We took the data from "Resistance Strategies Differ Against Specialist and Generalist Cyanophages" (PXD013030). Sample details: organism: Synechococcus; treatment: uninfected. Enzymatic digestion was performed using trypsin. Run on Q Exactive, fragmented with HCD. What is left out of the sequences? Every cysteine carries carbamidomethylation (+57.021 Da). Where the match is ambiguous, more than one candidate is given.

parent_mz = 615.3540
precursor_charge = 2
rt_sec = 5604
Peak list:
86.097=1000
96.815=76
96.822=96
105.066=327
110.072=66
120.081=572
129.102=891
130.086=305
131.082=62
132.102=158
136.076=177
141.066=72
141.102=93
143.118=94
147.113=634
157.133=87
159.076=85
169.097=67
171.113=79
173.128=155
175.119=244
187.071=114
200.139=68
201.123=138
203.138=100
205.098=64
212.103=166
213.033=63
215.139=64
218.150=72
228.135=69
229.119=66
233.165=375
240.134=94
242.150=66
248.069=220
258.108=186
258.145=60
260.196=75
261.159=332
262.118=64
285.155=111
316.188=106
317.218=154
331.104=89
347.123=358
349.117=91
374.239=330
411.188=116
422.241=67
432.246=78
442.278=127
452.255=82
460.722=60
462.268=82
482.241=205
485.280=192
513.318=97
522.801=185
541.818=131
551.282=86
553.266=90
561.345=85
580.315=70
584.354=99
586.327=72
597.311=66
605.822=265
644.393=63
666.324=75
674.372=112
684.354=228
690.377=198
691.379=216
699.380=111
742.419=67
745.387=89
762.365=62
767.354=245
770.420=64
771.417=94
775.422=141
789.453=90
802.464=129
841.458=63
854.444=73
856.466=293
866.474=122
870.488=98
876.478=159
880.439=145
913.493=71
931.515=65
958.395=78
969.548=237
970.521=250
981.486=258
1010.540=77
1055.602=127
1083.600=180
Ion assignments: y(1)+ +K 147.113, y(2)+ +I 260.196, y(3)+ +G 317.218, y(4)+ +G 374.239, y(6)+ +PD 586.327, y(7)+ +R 742.419, y(8)+ +Q 870.488, y(9)+ +V 969.548, y(9)++ 485.280, y(10)++ +L 541.818, b(2)+ +FL 261.159, b(5)+ +VQR 644.393, b(7)+ +PD 856.466, b(8)+ +G 913.493, b(9)+ +G 970.521, b(10)+ +I 1083.600, y(1)-H2O+ 129.102, y(1)-NH3+ 130.086, y(6)-NH3++ 285.155, a(2)+ 233.165, a(10)+ 1055.602, internal GGI 228.135, imm(L/I) 86.097, imm(F) 120.081
Likeliest peptide: FLVQRPDGGIK
Probability correct: 99%
Also possible: none close
Modified residues: none
Molecular formula: C56H92N16O15
Theoretical neutral mass: 1228.6928 Da
Matched intensity: 43%
Cleavages seen: 9 of 10
Stretches of unproven order: P6-D7
Apparently also in the isolation window: SCTLTDEGFAK/2 at m/z 614.78, with y(2)+ 218.150, b(2)+ 248.069, b(3)+ 349.117, y(4)+ 422.241, y(5)+ 551.282, y(7)+ 767.354, y(8)+ 880.439, y(9)+ 981.486